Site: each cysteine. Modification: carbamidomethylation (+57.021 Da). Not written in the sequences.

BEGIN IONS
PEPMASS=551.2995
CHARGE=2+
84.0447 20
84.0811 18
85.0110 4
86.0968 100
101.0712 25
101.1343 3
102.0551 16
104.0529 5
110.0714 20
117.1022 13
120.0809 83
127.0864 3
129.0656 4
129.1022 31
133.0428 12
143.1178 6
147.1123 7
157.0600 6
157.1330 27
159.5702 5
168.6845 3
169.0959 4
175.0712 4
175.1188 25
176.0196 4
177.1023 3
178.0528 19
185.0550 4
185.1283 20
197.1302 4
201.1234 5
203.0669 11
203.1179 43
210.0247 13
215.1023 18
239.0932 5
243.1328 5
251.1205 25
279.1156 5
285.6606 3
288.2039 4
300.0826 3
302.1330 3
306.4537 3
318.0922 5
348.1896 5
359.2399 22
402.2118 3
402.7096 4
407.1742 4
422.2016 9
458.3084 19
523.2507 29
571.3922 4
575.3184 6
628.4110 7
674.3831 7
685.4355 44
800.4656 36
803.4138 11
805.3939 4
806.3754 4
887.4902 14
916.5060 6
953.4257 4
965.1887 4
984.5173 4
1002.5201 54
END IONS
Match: VN[+0.9840]SDGGLVALR
Assignment confidence: very strong, 99%
Other candidates: none close
Chemical formula: C46H80N14O17
Monoisotopic mass: 1100.5826 Da
Explained intensity: 38%
Backbone bonds with an ion: 10 of 10
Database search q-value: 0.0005
From protein: Cadherin-13 (CDH13, P55290)
Protein's organism: Homo sapiens
Assigned peaks: [(175.1188, "y1"), (288.2039, "y2"), (359.2399, "y3"), (458.3084, "y4"), (571.3922, "y5"), (628.4110, "y6"), (685.4355, "y7"), (800.4656, "y8"), (887.4902, "y9"), (1002.5201, "y10"), (215.1023, "b2"), (302.1330, "b3"), (984.5173, "y10-H2O"), (300.0826, "internal N[+0.9840]SD-H2O"), (318.0922, "internal N[+0.9840]SD"), (86.0968, "imm L/I")]

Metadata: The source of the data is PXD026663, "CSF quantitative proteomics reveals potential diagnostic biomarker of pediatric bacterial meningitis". The sample was taken from Homo sapiens. Sample conditions: material: cerebrospinal fluid. Protease: trypsin. The mass spectrometer used for acquisition was Q Exactive. Processing: isotope clusters collapsed and converted to charge 1; other peaks left as measured.